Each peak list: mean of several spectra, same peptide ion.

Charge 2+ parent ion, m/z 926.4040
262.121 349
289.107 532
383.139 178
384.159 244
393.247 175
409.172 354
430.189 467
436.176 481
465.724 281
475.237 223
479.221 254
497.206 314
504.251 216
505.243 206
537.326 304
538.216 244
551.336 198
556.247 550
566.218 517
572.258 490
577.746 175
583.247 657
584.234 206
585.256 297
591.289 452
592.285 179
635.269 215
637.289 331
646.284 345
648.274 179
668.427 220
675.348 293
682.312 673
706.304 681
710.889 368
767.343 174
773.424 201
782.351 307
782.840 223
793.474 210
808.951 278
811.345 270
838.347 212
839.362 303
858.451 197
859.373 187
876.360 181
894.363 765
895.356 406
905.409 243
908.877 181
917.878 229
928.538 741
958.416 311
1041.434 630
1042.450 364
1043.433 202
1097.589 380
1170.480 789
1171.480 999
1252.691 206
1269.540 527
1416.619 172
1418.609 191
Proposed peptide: SSNFFVEFGMDSGYHK
Match probability: 99%
Mods: none; Theoretical neutral mass: 1850.7934 Da; Explained intensity: 51%
Annotation: y4 = 504.251, y5 = 591.289, y6 = 706.304, y8 = 894.363, y9 = 1041.434, y10 = 1170.480, y11 = 1269.540, y11++ = 635.269, y12 = 1416.619, y13++ = 782.351, y14++ = 839.362, b3 = 289.107, b4 = 436.176, b5 = 583.247, b6 = 682.312, b7 = 811.345, b8 = 958.416, y8-H2O = 876.360, b5-NH3 = 566.218, precursor-NH3++ = 917.878, y5 isotope = 592.285, y13++ isotope = 782.840, y8 isotope = 895.356, y9 isotope = 1042.450, y10 isotope = 1171.480

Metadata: Origin (species): Zea mays. Fragmentation mode: CID.